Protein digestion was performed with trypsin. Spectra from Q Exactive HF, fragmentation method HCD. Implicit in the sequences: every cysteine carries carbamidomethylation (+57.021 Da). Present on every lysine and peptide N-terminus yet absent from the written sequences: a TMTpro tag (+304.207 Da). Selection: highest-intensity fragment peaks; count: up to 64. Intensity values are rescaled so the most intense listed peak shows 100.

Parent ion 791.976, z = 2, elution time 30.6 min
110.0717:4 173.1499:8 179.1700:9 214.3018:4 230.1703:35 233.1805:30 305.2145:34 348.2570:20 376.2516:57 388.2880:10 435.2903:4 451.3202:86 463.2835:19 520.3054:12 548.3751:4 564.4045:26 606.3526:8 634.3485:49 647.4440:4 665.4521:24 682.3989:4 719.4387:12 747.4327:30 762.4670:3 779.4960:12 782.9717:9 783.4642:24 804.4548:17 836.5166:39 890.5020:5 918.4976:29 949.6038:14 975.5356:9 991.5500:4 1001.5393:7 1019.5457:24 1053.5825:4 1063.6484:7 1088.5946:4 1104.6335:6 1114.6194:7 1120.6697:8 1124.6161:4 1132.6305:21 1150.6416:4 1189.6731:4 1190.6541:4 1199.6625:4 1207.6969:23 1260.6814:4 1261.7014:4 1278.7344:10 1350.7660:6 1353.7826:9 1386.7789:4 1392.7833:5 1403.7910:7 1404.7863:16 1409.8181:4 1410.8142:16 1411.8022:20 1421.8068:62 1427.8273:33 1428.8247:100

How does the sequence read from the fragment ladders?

In neutral form, the 2+ precursor at m/z 791.976 has a mass of 1581.937 Da.

Reading from the C-terminal end, the y series starts at water plus a proton (19.018):
y1 451.3202: +432.3024 = K(+304.21)
y2 564.4045: +113.0843 = L/I
y3 665.4521: +101.0476 = T
y4 779.4960: +114.0439 = N
y5 836.5166: +57.0206 = G
y6 949.6038: +113.0872 = L/I
y7 1063.6484: +114.0446 = N
y8 1120.6697: +57.0213 = G
y9 1207.6969: +87.0272 = S
Remainder from the last y ion to MH+: 375.25 = A with the terminal +304.21

b series, read from the N-terminus, beginning at a proton (1.007):
b1 376.2516: +375.2443 = A with the terminal +304.21
b2 463.2835: +87.0319 = S
b3 520.3054: +57.0219 = G
b4 634.3485: +114.0431 = N
b5 747.4327: +113.0842 = L/I
b6 804.4548: +57.0221 = G
b7 918.4976: +114.0428 = N
b8 1019.5457: +101.0481 = T
b9 1132.6305: +113.0848 = L/I
Subtract the last b ion from the whole peptide (MH+, less water): 432.30 = K(+304.21)

Result: ASGNLGNTLK, 1581.934 Da (calculated). Telling L from I takes more than these masses.

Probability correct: 99%
Peak identities: {"451.3202": "y1", "376.2516": "b1", "634.3485": "b4", "836.5166": "y5", "305.2145": "cleaved tag", "747.4327": "b5", "918.4976": "b7", "564.4045": "y2", "1019.5457": "b8", "783.4642": "p-NH3 2+", "665.4521": "y3", "1207.6969": "y9", "1132.6305": "b9", "348.2570": "a1", "463.2835": "b2", "804.4548": "b6", "949.6038": "y6", "719.4387": "a5", "779.4960": "y4", "520.3054": "b3", "782.9717": "p-H2O 2+", "1120.6697": "y8", "606.3526": "a4", "1114.6194": "b9-H2O", "1063.6484": "y7", "1001.5393": "b8-H2O", "1104.6335": "a9", "890.5020": "a7", "435.2903": "a2", "647.4440": "y3-H2O", "991.5500": "a8", "762.4670": "y4-NH3"}